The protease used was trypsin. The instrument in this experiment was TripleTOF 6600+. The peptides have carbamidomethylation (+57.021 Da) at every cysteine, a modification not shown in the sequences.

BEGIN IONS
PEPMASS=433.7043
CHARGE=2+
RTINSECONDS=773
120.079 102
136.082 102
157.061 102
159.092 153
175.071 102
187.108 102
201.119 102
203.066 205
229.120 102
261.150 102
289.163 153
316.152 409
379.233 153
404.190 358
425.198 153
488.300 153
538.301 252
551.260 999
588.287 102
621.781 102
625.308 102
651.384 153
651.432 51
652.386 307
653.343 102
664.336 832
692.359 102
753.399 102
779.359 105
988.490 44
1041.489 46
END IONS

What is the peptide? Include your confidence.
SDLFDNR
Estimated confidence: very strong, 99%

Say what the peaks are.
- 289.16: y2
- 404.19: y3
- 551.26: y4
- 664.34: y5
- 779.36: y6
- 203.07: b2
- 316.15: b3
- 175.07: a2
- 425.20: prec-17(2+)
- 229.12: int DL
- 120.08: imm F

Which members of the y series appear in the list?
y2, y3, y4, y5 and y6.